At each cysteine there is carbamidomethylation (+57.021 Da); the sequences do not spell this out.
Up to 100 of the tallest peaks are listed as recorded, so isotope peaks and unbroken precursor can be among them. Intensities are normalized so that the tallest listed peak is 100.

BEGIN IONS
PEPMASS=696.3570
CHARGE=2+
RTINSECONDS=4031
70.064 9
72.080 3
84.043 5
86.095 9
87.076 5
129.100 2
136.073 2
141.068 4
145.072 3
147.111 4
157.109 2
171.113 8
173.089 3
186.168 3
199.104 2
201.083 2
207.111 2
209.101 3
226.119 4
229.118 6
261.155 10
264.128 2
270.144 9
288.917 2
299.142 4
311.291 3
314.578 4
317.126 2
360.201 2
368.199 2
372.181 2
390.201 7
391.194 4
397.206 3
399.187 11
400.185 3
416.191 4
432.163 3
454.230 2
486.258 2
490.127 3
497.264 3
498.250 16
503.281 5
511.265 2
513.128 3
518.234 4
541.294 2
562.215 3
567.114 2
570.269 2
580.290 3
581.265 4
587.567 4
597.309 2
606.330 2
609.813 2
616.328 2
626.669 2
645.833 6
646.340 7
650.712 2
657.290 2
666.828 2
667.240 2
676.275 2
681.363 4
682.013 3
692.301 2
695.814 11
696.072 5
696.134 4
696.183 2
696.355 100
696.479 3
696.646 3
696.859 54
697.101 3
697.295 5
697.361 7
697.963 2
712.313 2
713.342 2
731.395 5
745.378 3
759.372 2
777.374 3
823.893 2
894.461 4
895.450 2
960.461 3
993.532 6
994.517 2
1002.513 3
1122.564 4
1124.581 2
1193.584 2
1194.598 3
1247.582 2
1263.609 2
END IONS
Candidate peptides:
  TPAEVYDLIENK | secure
Theoretical neutral mass: 1390.6980 Da; Precursor error: +1.0 ppm; Bonds covered: 10 of 11
Ions assigned: 70.064 imm. P; 72.080 imm. V; 84.043 imm. E-H2O; 86.095 imm. L/I; 136.073 imm. Y; 147.111 y1+; 171.113 a2+; 199.104 b2+; 229.118 internal EV; 261.155 y2+; 270.144 b3+; 372.181 y3-H2O+; 390.201 y3+; 397.206 internal PAEV; 399.187 b4+; 486.258 y4-NH3+; 497.264 y8++; 498.250 b5+; 503.281 y4+; 597.309 y10++; 645.833 y11++; 646.340 y11++ isotope; 696.355 precursor++; 696.859 precursor++ isotope; 697.361 precursor++ 2nd isotope; 731.395 y6+; 894.461 y7+; 993.532 y8+; 1002.513 b9+; 1122.564 y9+; 1193.584 y10+; 1194.598 y10+ isotope

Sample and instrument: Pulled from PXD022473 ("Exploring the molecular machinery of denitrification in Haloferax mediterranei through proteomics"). Sample organism: Haloferax mediterranei ATCC 33500. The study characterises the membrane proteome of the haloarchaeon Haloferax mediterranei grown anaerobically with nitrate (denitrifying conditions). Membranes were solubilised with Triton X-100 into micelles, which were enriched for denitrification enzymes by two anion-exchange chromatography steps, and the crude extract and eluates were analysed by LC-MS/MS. Recorded for this sample: strain: R-4 (ATCC 33500); material: membrane fraction (detergent micelles); genotype: wild type; treatment: anaerobic with 50 mM nitrate (denitrifying); time: 6 days anaerobic incubation; medium: 20% salt water with 0.5% yeast extract; extract: Triton X-100 solubilised membrane proteins; method: reversed-phase peptide LC, positive ESI QTOF, Auto MS/MS. Enzyme used for proteolysis: trypsin. Spectra were acquired by CID fragmentation.